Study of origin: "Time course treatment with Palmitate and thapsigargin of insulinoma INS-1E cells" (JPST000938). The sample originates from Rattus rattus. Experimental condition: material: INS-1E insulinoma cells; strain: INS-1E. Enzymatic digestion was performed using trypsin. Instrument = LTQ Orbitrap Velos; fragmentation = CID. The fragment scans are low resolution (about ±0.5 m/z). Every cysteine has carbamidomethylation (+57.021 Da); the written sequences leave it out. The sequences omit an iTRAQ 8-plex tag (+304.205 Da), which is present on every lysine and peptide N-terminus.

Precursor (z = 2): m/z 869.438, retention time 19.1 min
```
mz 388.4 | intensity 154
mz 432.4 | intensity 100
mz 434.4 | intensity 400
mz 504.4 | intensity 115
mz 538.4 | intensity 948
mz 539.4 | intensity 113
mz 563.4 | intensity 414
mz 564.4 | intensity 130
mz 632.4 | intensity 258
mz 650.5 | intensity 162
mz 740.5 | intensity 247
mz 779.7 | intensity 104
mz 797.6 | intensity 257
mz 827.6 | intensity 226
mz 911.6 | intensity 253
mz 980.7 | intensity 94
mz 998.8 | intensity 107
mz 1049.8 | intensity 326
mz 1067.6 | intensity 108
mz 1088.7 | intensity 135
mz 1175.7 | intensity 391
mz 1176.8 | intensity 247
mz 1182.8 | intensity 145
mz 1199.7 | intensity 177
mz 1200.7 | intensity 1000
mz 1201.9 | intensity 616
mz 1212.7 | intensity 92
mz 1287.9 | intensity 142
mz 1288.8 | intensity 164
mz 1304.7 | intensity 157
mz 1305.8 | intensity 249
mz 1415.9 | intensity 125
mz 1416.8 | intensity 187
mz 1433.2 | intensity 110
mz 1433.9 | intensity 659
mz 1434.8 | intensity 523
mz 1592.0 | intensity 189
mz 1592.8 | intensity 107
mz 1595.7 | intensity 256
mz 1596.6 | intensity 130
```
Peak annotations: 538.4: y2+; 740.5: y4+; 827.6: y5+; 1088.7: y7+; 1175.7: y8+; 1304.7: y9+; 434.4: b1+; 563.4: b2+; 650.5: b3+; 797.6: b4+; 911.6: b5+; 998.8: b6+; 1200.7: b8+; 1287.9: b9+; 632.4: b3-H2O+; 779.7: b4-H2O+; 980.7: b6-H2O+; 1067.6: b7-H2O+; 1182.8: b8-H2O+; 539.4: y2+ isotope; 564.4: b2+ isotope; 1176.8: y8+ isotope
Ranked matches:
- EESFNSSDSK	99%
Mods: only the fixed ones
Share of listed intensity explained: 59%
Neutral mass: 1736.861 Da
Order taken from the database: S7-D8